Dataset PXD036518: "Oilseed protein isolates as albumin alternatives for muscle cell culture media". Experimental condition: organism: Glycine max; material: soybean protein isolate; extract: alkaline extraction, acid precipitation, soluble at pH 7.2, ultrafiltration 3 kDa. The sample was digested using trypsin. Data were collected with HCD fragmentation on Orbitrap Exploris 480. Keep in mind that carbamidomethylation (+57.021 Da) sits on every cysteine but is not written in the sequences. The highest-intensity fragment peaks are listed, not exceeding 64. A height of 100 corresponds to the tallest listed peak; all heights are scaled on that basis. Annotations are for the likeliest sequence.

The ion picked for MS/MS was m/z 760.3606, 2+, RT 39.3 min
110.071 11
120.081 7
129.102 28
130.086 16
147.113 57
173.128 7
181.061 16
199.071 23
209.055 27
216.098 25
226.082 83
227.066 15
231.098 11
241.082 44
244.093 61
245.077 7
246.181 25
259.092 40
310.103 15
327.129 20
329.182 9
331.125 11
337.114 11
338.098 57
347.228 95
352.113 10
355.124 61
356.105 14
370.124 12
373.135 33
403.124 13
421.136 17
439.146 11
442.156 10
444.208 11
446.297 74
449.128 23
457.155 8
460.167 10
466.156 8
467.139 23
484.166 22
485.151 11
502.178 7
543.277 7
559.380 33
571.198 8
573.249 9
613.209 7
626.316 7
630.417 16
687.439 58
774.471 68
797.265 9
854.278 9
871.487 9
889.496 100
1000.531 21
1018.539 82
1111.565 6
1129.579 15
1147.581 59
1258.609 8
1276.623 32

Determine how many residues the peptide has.
It contains 14 residues.

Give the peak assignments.
147.113 y_1 | 246.181 y_2 | 347.228 y_3 | 446.297 y_4 | 559.380 y_5 | 630.417 y_6 | 687.439 y_7 | 774.471 y_8 | 889.496 y_9 | 1018.539 y_10 | 1147.581 y_11 | 1276.623 y_12 | 244.093 b_2 | 373.135 b_3 | 502.178 b_4 | 129.102 y_1-H2O | 130.086 y_1-NH3 | 871.487 y_9-H2O | 1000.531 y_10-H2O | 1129.579 y_11-H2O | 1258.609 y_12-H2O | 226.082 b_2-H2O | 227.066 b_2-NH3 | 355.124 b_3-H2O | 356.105 b_3-NH3 | 484.166 b_4-H2O | 485.151 b_4-NH3 | 613.209 b_5-H2O | 216.098 a_2 | 231.098 int EE-CO | 241.082 int EE-H2O | 245.077 int ED | 259.092 int EE | 329.182 int SGAI | 331.125 int DSGA

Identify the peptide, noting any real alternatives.
ENEEEDSGAIVTVK (0.99)

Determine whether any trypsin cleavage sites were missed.
Zero missed sites.

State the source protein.
Glycinin G2 (GY2, P04405, Glycine max), residues 243 to 256.

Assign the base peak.
Ion y_9 is the peak at m/z 889.496: the last 9 residues (DSGAIVTVK), charge 1+.

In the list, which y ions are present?
y1, y2, y3, y4, y5, y6, y7, y8, y9, y10, y11 and y12.